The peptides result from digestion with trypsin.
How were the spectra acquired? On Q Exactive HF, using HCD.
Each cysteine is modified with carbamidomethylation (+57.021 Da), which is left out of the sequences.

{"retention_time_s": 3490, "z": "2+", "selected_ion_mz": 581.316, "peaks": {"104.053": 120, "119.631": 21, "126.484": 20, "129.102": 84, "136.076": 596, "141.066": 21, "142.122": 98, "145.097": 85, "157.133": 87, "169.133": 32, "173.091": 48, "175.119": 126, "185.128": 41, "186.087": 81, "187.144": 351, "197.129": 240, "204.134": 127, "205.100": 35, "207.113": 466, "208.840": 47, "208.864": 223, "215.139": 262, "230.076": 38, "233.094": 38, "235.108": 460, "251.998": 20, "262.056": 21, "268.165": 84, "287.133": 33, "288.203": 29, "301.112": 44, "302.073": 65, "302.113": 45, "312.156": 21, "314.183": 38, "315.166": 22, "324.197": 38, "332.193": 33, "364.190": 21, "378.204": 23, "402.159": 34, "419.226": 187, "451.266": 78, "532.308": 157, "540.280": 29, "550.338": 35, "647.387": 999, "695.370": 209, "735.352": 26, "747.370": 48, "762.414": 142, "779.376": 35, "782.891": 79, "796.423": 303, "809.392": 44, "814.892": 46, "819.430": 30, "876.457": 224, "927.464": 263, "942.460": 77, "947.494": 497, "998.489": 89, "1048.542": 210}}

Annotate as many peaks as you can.
175.12 (y1+ +R); 288.20 (y2+ +I); 451.27 (y3+ +Y); 550.34 (y4+ +V); 647.39 (y5+ +P); 324.20 (y5++); 762.41 (y6+ +D); 876.46 (y7+ +N); 947.49 (y8+ +A); 1048.54 (y9+ +T); 215.14 (b2+ +IT); 197.13 (b2-H2O+); 268.17 (b3-H2O+); 187.14 (a2+); 145.10 (TA-CO internal); 173.09 (TA internal); 186.09 (AN internal); 230.08 (ND internal); 287.13 (TAN internal); 301.11 (AND internal); 312.16 (DPV internal); 402.16 (TAND internal); 136.08 (imm(Y))

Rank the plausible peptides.
ITANDPVYIR
Probability correct: 99%
Probably mixed in: YAMTYLSQGK (2+), giving 204.13 (y2+); 235.11 (b2+); 332.19 (y3+); 419.23 (y4+); 532.31 (y5+); 695.37 (y6+); 796.42 (y7+); 927.46 (y8+)